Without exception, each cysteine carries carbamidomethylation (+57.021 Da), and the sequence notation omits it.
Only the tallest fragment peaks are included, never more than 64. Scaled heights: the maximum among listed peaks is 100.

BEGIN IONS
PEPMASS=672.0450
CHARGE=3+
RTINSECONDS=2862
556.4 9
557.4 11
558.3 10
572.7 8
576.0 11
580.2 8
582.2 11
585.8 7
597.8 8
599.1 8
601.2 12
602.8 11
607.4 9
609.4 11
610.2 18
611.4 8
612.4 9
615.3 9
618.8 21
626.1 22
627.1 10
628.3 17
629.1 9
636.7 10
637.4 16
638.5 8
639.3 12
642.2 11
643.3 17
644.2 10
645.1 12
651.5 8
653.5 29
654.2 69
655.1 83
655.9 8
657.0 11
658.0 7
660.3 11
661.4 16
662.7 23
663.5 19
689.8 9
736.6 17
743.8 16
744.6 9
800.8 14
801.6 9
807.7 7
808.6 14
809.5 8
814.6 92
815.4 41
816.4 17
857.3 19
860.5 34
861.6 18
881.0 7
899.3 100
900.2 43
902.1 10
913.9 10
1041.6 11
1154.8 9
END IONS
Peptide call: TSLLKEIANAISTNKPDAK
Assignment confidence: 99%
Also possible: none found
Formula: C87H152N24O30
Mass error: +1.3 ppm
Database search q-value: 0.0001
Measured neutral mass: 2013.113 Da
Stretches of unproven order: T1-L3, E6-I7, N9-A10, S12-D17, A18-K19
Marked peaks: 580.2 (y11^2) | 615.3 (y12^2) | 736.6 (y14^2) | 800.8 (y15^2) | 857.3 (y16^2) | 860.5 (y8) | 861.6 (y8 iso1) | 899.3 (b17^2) | 1041.6 (b10) | 1154.8 (b11)

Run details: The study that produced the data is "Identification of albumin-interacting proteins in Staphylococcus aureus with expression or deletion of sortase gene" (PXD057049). The sample comes from Staphylococcus aureus. Experimental condition: genotype: wild type; treatment: albumin bait; extract: albumin pull-down. Protease for the digest: trypsin. Instrument and fragmentation method: LTQ Orbitrap Elite, CID. MS2 resolution: low (0.5 m/z tolerance).